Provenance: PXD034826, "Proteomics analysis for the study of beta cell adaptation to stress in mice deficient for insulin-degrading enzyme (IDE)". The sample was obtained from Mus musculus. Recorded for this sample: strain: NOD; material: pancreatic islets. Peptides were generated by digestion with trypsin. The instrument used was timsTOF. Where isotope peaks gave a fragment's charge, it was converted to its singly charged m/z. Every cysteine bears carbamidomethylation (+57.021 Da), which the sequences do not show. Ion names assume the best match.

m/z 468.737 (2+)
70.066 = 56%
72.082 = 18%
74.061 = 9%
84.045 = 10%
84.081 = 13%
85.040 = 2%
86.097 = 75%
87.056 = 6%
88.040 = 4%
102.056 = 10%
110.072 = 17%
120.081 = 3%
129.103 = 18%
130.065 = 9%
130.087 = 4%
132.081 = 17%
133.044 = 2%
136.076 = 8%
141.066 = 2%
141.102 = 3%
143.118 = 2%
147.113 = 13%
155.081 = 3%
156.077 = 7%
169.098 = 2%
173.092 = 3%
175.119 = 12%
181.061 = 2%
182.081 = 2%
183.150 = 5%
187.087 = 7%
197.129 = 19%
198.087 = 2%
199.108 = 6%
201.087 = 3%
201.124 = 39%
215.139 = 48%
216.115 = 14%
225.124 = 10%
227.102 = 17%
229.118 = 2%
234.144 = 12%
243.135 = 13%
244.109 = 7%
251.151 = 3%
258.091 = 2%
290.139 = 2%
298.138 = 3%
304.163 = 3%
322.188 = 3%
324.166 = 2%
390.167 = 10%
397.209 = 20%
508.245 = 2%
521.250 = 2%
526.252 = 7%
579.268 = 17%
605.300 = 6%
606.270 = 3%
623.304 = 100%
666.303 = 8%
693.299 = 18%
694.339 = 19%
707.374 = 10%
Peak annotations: 147.113 = y1 +K | 234.144 = y2 +S | 397.209 = y3 +Y | 526.252 = y4 +E | 623.304 = y5 +P | 694.339 = y6 +A | 243.135 = b2 +EL | 129.103 = y1-H2O | 130.087 = y1-NH3 | 508.245 = y4-H2O | 605.300 = y5-H2O | 225.124 = b2-H2O | 102.056 = a1 | 215.139 = a2 | 141.102 = int(AP-CO) | 169.098 = int(AP) | 199.108 = int(PE-CO) | 227.102 = int(PE) | 298.138 = int(APE) | 390.167 = int(PEY) | 70.066 = immonium P | 84.045 = immonium E-H2O | 84.081 = immonium K-NH3 | 86.097 = immonium L/I | 136.076 = immonium Y
Proposed peptide: ELAPEYSK
P(correct): 0.99
Close rivals: none close
Modifications: none
Elemental formula: C42H65N9O15
Bond coverage: 6 of 7
From protein: Protein disulfide-isomerase A2 (Pdia2, D3Z6P0)
Protein positions: 79-86
Measured neutral mass: 935.459 Da